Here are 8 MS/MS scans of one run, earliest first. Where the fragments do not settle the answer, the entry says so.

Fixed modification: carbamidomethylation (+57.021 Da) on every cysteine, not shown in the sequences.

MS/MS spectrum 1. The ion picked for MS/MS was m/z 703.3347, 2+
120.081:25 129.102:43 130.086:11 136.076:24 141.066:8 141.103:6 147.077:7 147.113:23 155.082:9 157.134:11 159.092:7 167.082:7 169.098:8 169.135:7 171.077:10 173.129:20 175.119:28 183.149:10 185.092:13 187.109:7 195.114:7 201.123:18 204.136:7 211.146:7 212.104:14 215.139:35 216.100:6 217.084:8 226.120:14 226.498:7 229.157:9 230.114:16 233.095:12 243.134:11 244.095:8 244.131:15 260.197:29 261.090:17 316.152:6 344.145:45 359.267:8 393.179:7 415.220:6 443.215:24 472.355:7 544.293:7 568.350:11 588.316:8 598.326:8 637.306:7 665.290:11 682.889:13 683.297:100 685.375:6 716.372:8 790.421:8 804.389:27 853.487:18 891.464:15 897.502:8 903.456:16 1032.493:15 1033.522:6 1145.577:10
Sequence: EMLEVTDNLADR
Probability correct: 90%
Theoretical neutral mass: 1404.6555 Da
Fragment assignments:
120.081 25 ?
129.102 43 ?
130.086 11 ?
136.076 24 ?
141.066 8 ?
141.103 6 ?
147.077 7 ?
147.113 23 ?
155.082 9 ?
157.134 11 ?
159.092 7 ?
167.082 7 ?
169.098 8 ?
169.135 7 ?
171.077 10 ?
173.129 20 ?
175.119 28 y1
183.149 10 ?
185.092 13 ?
187.109 7 ?
195.114 7 ?
201.123 18 ?
204.136 7 ?
211.146 7 ?
212.104 14 ?
215.139 35 ?
216.100 6 ?
217.084 8 ?
226.120 14 ?
226.498 7 ?
229.157 9 ?
230.114 16 ?
233.095 12 a2
243.134 11 ?
244.095 8 ?
244.131 15 ?
260.197 29 ?
261.090 17 b2
316.152 6 ?
344.145 45 ?
359.267 8 ?
393.179 7 ?
415.220 6 ?
443.215 24 ?
472.355 7 ?
544.293 7 ?
568.350 11 ?
588.316 8 y5
598.326 8 ?
637.306 7 ?
665.290 11 ?
682.889 13 ?
683.297 100 ?
685.375 6 ?
716.372 8 ?
790.421 8 ?
804.389 27 y7
853.487 18 ?
891.464 15 ?
897.502 8 ?
903.456 16 y8
1032.493 15 y9
1033.522 6 ?
1145.577 10 y10

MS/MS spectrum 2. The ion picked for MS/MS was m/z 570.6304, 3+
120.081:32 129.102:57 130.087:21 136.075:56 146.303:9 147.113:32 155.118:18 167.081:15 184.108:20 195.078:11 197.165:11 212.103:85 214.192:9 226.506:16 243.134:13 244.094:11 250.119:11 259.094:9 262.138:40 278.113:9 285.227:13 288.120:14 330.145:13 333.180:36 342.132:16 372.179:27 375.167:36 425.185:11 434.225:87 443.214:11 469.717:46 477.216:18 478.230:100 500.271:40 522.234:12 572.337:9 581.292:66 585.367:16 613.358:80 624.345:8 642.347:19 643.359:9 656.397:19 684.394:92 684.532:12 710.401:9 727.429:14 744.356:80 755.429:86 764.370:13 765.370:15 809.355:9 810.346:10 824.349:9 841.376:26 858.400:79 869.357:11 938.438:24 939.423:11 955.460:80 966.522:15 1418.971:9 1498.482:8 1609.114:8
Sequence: KIEEIAAPNYFTADK
Probability correct: 99%
Theoretical neutral mass: 1708.8672 Da
Fragment assignments:
120.081 32 imm(F)
129.102 57 y1-18
130.087 21 y1-17
136.075 56 imm(Y)
146.303 9 ?
147.113 32 y1
155.118 18 ?
167.081 15 ?
184.108 20 int. PN-28
195.078 11 ?
197.165 11 ?
212.103 85 int. PN
214.192 9 a2
226.506 16 ?
243.134 13 int. IE
244.094 11 ?
250.119 11 int. NY-28
259.094 9 int. EE
262.138 40 y2
278.113 9 int. NY
285.227 13 ?
288.120 14 int. TAD
330.145 13 ?
333.180 36 y3
342.132 16 ?
372.179 27 int. IEE
375.167 36 int. PNY
425.185 11 int. NYF
434.225 87 y4
443.214 11 int. EEIA
469.717 46 y8-17^2
477.216 18 ?
478.230 100 y8^2
500.271 40 b4
522.234 12 int. PNYF
572.337 9 ?
581.292 66 y5
585.367 16 ?
613.358 80 b5
624.345 8 ?
642.347 19 ?
643.359 9 ?
656.397 19 a6
684.394 92 b6
684.532 12 ?
710.401 9 ?
727.429 14 ?
744.356 80 y6
755.429 86 b7
764.370 13 ?
765.370 15 ?
809.355 9 ?
810.346 10 ?
824.349 9 ?
841.376 26 y7-17
858.400 79 y7
869.357 11 ?
938.438 24 ?
939.423 11 ?
955.460 80 y8
966.522 15 b9
1418.971 9 ?
1498.482 8 ?
1609.114 8 ?

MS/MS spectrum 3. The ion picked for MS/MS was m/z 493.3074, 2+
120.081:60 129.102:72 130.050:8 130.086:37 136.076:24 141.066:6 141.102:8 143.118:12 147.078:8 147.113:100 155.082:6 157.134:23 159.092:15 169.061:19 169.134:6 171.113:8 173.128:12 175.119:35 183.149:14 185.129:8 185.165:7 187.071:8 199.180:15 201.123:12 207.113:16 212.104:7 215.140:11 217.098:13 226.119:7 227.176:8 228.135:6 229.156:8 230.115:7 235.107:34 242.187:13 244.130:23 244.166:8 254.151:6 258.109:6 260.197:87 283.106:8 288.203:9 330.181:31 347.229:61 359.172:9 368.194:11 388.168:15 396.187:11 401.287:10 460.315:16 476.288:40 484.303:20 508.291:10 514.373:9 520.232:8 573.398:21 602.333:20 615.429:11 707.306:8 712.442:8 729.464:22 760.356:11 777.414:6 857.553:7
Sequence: QGGGLLLSIK
Probability correct: 99%
Theoretical neutral mass: 984.5968 Da
Fragment assignments:
120.081 60 ?
129.102 72 y1-18
130.050 8 ?
130.086 37 y1-17
136.076 24 ?
141.066 6 ?
141.102 8 ?
143.118 12 ?
147.078 8 ?
147.113 100 y1
155.082 6 ?
157.134 23 ?
159.092 15 ?
169.061 19 b2-17
169.134 6 ?
171.113 8 ?
173.128 12 ?
175.119 35 ?
183.149 14 ?
185.129 8 ?
185.165 7 ?
187.071 8 ?
199.180 15 ?
201.123 12 ?
207.113 16 ?
212.104 7 ?
215.140 11 ?
217.098 13 ?
226.119 7 ?
227.176 8 ?
228.135 6 int. GGL
229.156 8 ?
230.115 7 ?
235.107 34 ?
242.187 13 y2-18
244.130 23 ?
244.166 8 ?
254.151 6 ?
258.109 6 ?
260.197 87 y2
283.106 8 b4-17
288.203 9 ?
330.181 31 ?
347.229 61 y3
359.172 9 ?
368.194 11 ?
388.168 15 ?
396.187 11 b5-17
401.287 10 ?
460.315 16 y4
476.288 40 ?
484.303 20 parent-18^2
508.291 10 b6-18
514.373 9 ?
520.232 8 ?
573.398 21 y5
602.333 20 ?
615.429 11 ?
707.306 8 ?
712.442 8 ?
729.464 22 ?
760.356 11 ?
777.414 6 ?
857.553 7 y9

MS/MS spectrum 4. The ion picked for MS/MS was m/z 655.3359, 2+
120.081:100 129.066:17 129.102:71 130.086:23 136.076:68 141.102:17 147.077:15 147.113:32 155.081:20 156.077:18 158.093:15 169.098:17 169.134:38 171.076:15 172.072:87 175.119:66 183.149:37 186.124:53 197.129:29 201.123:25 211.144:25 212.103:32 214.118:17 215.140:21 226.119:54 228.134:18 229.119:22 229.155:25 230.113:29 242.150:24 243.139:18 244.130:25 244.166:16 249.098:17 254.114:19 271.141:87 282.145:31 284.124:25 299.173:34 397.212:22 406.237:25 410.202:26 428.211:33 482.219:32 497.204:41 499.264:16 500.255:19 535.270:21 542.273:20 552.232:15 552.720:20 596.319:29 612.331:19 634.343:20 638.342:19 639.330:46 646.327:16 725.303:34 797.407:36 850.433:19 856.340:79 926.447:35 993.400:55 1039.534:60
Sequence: NGVLEYVETSAK
Probability correct: 99%
Theoretical neutral mass: 1308.6561 Da
Fragment assignments:
120.081 100 ?
129.066 17 ?
129.102 71 y1-18
130.086 23 y1-17
136.076 68 imm(Y)
141.102 17 ?
147.077 15 ?
147.113 32 y1
155.081 20 ?
156.077 18 ?
158.093 15 ?
169.098 17 ?
169.134 38 ?
171.076 15 ?
172.072 87 b2
175.119 66 ?
183.149 37 ?
186.124 53 ?
197.129 29 ?
201.123 25 y2-17
211.144 25 ?
212.103 32 ?
214.118 17 ?
215.140 21 ?
226.119 54 ?
228.134 18 ?
229.119 22 ?
229.155 25 ?
230.113 29 ?
242.150 24 ?
243.139 18 ?
244.130 25 ?
244.166 16 ?
249.098 17 ?
254.114 19 b3-17
271.141 87 b3
282.145 31 ?
284.124 25 ?
299.173 34 ?
397.212 22 ?
406.237 25 y4
410.202 26 ?
428.211 33 ?
482.219 32 ?
497.204 41 ?
499.264 16 ?
500.255 19 ?
535.270 21 y5
542.273 20 ?
552.232 15 ?
552.720 20 ?
596.319 29 ?
612.331 19 ?
634.343 20 y6
638.342 19 ?
639.330 46 ?
646.327 16 parent-18^2
725.303 34 ?
797.407 36 y7
850.433 19 ?
856.340 79 ?
926.447 35 y8
993.400 55 ?
1039.534 60 y9

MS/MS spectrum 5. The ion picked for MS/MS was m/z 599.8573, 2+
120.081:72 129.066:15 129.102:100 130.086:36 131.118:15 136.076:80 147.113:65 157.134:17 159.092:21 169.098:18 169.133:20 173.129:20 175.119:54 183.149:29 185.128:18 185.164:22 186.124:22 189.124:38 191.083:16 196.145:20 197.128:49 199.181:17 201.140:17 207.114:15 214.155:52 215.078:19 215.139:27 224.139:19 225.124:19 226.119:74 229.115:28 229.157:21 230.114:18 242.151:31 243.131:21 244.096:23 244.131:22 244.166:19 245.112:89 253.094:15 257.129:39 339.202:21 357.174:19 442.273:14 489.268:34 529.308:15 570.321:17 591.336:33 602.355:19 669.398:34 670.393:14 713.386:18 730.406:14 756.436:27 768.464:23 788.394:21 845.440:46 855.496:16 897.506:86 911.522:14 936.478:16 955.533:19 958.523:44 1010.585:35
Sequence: LKEAGAVVELVA
Probability correct: 85%
Theoretical neutral mass: 1197.6969 Da
Fragment assignments:
120.081 72 ?
129.066 15 ?
129.102 100 ?
130.086 36 ?
131.118 15 ?
136.076 80 ?
147.113 65 ?
157.134 17 ?
159.092 21 ?
169.098 18 ?
169.133 20 ?
173.129 20 ?
175.119 54 ?
183.149 29 ?
185.128 18 ?
185.164 22 ?
186.124 22 ?
189.124 38 y2
191.083 16 ?
196.145 20 ?
197.128 49 ?
199.181 17 ?
201.140 17 ?
207.114 15 ?
214.155 52 ?
215.078 19 ?
215.139 27 ?
224.139 19 ?
225.124 19 ?
226.119 74 ?
229.115 28 ?
229.157 21 ?
230.114 18 ?
242.151 31 ?
243.131 21 ?
244.096 23 ?
244.131 22 ?
244.166 19 ?
245.112 89 ?
253.094 15 ?
257.129 39 ?
339.202 21 ?
357.174 19 ?
442.273 14 b4
489.268 34 ?
529.308 15 ?
570.321 17 b6
591.336 33 parent-17^2
602.355 19 ?
669.398 34 b7
670.393 14 ?
713.386 18 ?
730.406 14 ?
756.436 27 ?
768.464 23 b8
788.394 21 ?
845.440 46 ?
855.496 16 ?
897.506 86 b9
911.522 14 ?
936.478 16 ?
955.533 19 ?
958.523 44 ?
1010.585 35 b10

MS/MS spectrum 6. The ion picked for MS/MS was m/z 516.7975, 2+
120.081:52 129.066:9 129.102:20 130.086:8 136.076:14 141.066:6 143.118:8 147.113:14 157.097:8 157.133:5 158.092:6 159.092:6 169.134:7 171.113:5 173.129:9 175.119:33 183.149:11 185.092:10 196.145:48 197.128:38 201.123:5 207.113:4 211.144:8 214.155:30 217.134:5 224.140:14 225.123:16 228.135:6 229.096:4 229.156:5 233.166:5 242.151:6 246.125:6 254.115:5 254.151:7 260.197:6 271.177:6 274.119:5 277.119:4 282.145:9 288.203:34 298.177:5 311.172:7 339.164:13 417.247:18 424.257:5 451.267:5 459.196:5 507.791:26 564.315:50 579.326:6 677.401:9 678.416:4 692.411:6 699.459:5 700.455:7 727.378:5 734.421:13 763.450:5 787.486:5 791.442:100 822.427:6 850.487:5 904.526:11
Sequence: QLGGLFELR
Probability correct: 50%
Alternative assignments: QLGGIFELR (50%)
Leucine and isoleucine cannot be told apart here.
Fragment assignments, assuming the first:
120.081 52 imm(F)
129.066 9 ?
129.102 20 ?
130.086 8 ?
136.076 14 ?
141.066 6 ?
143.118 8 int. LG-28
147.113 14 ?
157.097 8 ?
157.133 5 ?
158.092 6 y1-17
159.092 6 ?
169.134 7 ?
171.113 5 int. LG
173.129 9 ?
175.119 33 y1
183.149 11 ?
185.092 10 ?
196.145 48 ?
197.128 38 ?
201.123 5 ?
207.113 4 ?
211.144 8 ?
214.155 30 a2
217.134 5 ?
224.140 14 b2-18
225.123 16 b2-17
228.135 6 int. LGG
229.096 4 ?
229.156 5 ?
233.166 5 ?
242.151 6 b2
246.125 6 ?
254.115 5 ?
254.151 7 ?
260.197 6 ?
271.177 6 a3
274.119 5 ?
277.119 4 int. FE
282.145 9 b3-17
288.203 34 y2
298.177 5 ?
311.172 7 ?
339.164 13 b4-17
417.247 18 y3
424.257 5 ?
451.267 5 b5-18
459.196 5 ?
507.791 26 parent-18^2
564.315 50 y4
579.326 6 ?
677.401 9 y5
678.416 4 ?
692.411 6 ?
699.459 5 ?
700.455 7 ?
727.378 5 b7-18
734.421 13 y6
763.450 5 ?
787.486 5 ?
791.442 100 y7
822.427 6 ?
850.487 5 ?
904.526 11 y8

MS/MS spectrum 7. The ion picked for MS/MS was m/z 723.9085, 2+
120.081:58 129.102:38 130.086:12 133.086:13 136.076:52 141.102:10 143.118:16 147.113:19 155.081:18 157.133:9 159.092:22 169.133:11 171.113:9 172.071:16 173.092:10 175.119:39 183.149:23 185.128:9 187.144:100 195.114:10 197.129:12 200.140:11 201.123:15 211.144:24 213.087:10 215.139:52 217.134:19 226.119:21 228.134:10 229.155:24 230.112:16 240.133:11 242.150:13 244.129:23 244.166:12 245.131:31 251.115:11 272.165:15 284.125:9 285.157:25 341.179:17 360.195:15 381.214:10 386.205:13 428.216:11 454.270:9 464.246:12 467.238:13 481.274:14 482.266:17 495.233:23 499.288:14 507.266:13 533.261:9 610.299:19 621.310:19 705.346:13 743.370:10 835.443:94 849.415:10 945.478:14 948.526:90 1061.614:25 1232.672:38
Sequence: TLGNLLITNGQFR
Probability correct: 99%
Theoretical neutral mass: 1445.7991 Da
Fragment assignments:
120.081 58 imm(F)
129.102 38 ?
130.086 12 ?
133.086 13 ?
136.076 52 ?
141.102 10 ?
143.118 16 int. LG-28
147.113 19 ?
155.081 18 ?
157.133 9 ?
159.092 22 ?
169.133 11 ?
171.113 9 int. LG
172.071 16 int. GN
173.092 10 ?
175.119 39 y1
183.149 23 ?
185.128 9 ?
187.144 100 a2
195.114 10 ?
197.129 12 b2-18
200.140 11 int. NL-28
201.123 15 ?
211.144 24 ?
213.087 10 ?
215.139 52 b2
217.134 19 ?
226.119 21 ?
228.134 10 int. NL
229.155 24 ?
230.112 16 ?
240.133 11 ?
242.150 13 ?
244.129 23 ?
244.166 12 a3
245.131 31 ?
251.115 11 ?
272.165 15 ?
284.125 9 ?
285.157 25 int. LGN
341.179 17 ?
360.195 15 ?
381.214 10 ?
386.205 13 b4
428.216 11 ?
454.270 9 ?
464.246 12 ?
467.238 13 ?
481.274 14 b5-18
482.266 17 b5-17
495.233 23 ?
499.288 14 b5
507.266 13 y4
533.261 9 ?
610.299 19 ?
621.310 19 y5
705.346 13 ?
743.370 10 ?
835.443 94 y7
849.415 10 ?
945.478 14 ?
948.526 90 y8
1061.614 25 y9
1232.672 38 y11

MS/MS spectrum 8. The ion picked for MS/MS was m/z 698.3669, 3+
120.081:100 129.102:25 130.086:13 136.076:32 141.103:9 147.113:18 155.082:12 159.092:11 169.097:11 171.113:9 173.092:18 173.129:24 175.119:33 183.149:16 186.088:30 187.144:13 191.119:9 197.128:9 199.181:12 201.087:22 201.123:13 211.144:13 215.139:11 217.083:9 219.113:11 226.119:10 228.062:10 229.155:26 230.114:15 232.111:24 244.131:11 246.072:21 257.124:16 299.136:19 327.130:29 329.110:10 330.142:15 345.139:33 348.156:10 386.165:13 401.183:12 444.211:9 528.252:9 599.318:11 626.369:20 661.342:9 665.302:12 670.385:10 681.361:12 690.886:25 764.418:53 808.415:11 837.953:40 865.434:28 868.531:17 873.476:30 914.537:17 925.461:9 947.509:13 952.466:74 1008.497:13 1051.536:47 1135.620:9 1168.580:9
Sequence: EAFAFFEANETPRPVVLR
Probability correct: 90%
Theoretical neutral mass: 2092.0742 Da
Fragment assignments:
120.081 100 imm(F)
129.102 25 ?
130.086 13 ?
136.076 32 ?
141.103 9 ?
147.113 18 ?
155.082 12 ?
159.092 11 ?
169.097 11 ?
171.113 9 ?
173.092 18 a2
173.129 24 ?
175.119 33 y1
183.149 16 ?
186.088 30 ?
187.144 13 ?
191.119 9 ?
197.128 9 ?
199.181 12 ?
201.087 22 b2
201.123 13 ?
211.144 13 ?
215.139 11 ?
217.083 9 ?
219.113 11 ?
226.119 10 ?
228.062 10 ?
229.155 26 ?
230.114 15 ?
232.111 24 ?
244.131 11 ?
246.072 21 ?
257.124 16 ?
299.136 19 ?
327.130 29 int. NET-18
329.110 10 ?
330.142 15 b3-18
345.139 33 int. NET
348.156 10 b3
386.165 13 ?
401.183 12 b4-18
444.211 9 ?
528.252 9 ?
599.318 11 ?
626.369 20 y11^2
661.342 9 ?
665.302 12 ?
670.385 10 ?
681.361 12 ?
690.886 25 y12^2
764.418 53 y13^2
808.415 11 ?
837.953 40 y14^2
865.434 28 ?
868.531 17 ?
873.476 30 y15^2
914.537 17 ?
925.461 9 ?
947.509 13 ?
952.466 74 ?
1008.497 13 ?
1051.536 47 ?
1135.620 9 ?
1168.580 9 ?

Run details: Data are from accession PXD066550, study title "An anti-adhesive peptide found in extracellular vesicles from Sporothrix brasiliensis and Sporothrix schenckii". Sample organism: Sporothrix sp. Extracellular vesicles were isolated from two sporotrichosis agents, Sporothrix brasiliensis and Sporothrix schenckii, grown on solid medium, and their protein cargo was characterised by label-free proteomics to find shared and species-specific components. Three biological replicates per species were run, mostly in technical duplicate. Cleaved with trypsin. Acquisition details: instrument Orbitrap Exploris 480, fragmentation HCD.